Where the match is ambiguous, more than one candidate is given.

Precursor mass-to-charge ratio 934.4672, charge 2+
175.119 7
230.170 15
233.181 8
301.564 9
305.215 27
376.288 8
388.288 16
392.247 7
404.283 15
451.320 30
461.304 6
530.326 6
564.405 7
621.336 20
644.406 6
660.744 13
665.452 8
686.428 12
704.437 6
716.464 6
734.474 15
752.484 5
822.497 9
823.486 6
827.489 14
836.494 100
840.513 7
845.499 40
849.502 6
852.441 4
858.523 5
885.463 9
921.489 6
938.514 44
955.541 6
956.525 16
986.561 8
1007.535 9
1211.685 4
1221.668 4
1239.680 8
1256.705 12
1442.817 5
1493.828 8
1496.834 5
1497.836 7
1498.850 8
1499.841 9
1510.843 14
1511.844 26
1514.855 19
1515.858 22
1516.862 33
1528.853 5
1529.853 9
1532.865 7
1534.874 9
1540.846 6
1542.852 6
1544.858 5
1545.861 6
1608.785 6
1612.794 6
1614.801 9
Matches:
1. [TMTpro]-VGS[Phospho]RHDS[Phospho]TLK[TMTpro], probability 95%
Mods: a TMTpro tag on the N-terminus, phosphorylation on S3, phosphorylation on S7 and a TMTpro tag on K10; Elemental formula: C61[13C]14H130N18[15N]4O28P2; Precursor error: -2.8 ppm; Matched intensity: 25%; Organism: Mus musculus; Order not shown by the fragments: S3-S7
Interpreted peaks:
175.119 7 ?
230.170 15 ?
233.181 8 ?
301.564 9 ?
305.215 27 whole tag
376.288 8 a1+
388.288 16 ?
392.247 7 ?
404.283 15 b1+
451.320 30 y1+
461.304 6 b2+
530.326 6 b3-H3PO4+
564.405 7 y2+
621.336 20 ?
644.406 6 ?
660.744 13 ?
665.452 8 y3+
686.428 12 b4-H3PO4+
704.437 6 ?
716.464 6 ?
734.474 15 y4-H3PO4+
752.484 5 ?
822.497 9 ?
823.486 6 b5-H3PO4+
827.489 14 ?
836.494 100 ?
840.513 7 ?
845.499 40 ?
849.502 6 y5-H3PO4+
852.441 4 ?
858.523 5 ?
885.463 9 ?
921.489 6 ?
938.514 44 b6-H3PO4+
955.541 6 ?
956.525 16 ?
986.561 8 y6-H3PO4+
1007.535 9 ?
1211.685 4 ?
1221.668 4 ?
1239.680 8 ?
1256.705 12 ?
1442.817 5 ?
1493.828 8 ?
1496.834 5 ?
1497.836 7 ?
1498.850 8 ?
1499.841 9 ?
1510.843 14 ?
1511.844 26 ?
1514.855 19 ?
1515.858 22 ?
1516.862 33 ?
1528.853 5 ?
1529.853 9 ?
1532.865 7 ?
1534.874 9 ?
1540.846 6 ?
1542.852 6 ?
1544.858 5 ?
1545.861 6 ?
1608.785 6 ?
1612.794 6 ?
1614.801 9 ?

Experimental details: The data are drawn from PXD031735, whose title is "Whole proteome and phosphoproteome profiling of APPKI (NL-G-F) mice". Sample origin: Mus musculus. Conditions of this sample: material: brain. Peptides were generated by digestion with trypsin. MS2 spectra: HCD, acquired on Q Exactive HF.